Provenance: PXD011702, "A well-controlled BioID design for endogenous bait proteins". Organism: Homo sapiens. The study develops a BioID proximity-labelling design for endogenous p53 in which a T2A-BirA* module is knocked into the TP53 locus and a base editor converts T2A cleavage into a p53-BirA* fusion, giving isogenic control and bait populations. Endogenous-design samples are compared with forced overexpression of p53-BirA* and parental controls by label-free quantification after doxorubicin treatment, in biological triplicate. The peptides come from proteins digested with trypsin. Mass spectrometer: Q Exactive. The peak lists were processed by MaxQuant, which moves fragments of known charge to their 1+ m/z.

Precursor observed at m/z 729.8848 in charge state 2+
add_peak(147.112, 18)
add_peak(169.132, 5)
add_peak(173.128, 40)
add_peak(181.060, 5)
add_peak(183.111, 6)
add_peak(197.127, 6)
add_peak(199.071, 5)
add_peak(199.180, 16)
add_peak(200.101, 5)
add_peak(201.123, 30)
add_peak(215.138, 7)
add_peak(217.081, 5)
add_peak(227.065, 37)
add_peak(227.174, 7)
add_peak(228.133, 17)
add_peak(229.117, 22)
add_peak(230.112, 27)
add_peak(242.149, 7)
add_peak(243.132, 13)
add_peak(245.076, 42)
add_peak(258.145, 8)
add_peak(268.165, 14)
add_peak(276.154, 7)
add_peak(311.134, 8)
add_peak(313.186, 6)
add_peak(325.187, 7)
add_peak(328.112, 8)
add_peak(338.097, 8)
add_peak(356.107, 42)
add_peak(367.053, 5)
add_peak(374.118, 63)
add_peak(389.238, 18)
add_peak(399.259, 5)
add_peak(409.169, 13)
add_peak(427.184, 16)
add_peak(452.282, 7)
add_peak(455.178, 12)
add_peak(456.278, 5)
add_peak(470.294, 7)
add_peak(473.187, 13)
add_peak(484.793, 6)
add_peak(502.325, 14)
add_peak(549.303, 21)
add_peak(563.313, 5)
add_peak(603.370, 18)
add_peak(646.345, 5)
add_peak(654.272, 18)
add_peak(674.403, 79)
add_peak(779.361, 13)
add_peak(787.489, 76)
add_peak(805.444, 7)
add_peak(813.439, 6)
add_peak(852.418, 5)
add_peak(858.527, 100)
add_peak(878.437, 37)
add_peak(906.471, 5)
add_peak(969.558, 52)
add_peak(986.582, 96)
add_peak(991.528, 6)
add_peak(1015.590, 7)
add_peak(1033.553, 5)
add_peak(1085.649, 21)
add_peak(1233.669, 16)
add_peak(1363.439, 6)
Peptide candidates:
1) EDEVQAIATLIEK (99%)
Modifications: none; Molecular formula: C63H107N15O24; Monoisotopic mass: 1457.7613 Da; Precursor mass error: -4.3 ppm; Cleavages seen: 11 of 12; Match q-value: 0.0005; Order taken from the database: E1-D2
Ions assigned: 147.112 [y1], 197.127 [int TL-H2O], 199.180 [int LI-CO], 200.101 [int QA], 201.123 [int EV-CO], 215.138 [int TL], 217.081 [a2], 227.065 [b2-H2O], 227.174 [int LI], 228.133 [int VQ], 229.117 [int EV], 243.132 [int IE], 245.076 [b2], 258.145 [y2-H2O], 276.154 [y2], 313.186 [int QAI], 356.107 [b3-H2O], 374.118 [b3], 389.238 [y3], 399.259 [int IATL], 455.178 [b4-H2O], 473.187 [b4], 484.793 [y9-H2O++], 502.325 [y4], 603.370 [y5], 654.272 [b6-H2O], 674.403 [y6], 787.489 [y7], 858.527 [y8], 969.558 [y9-NH3], 986.582 [y9], 1085.649 [y10]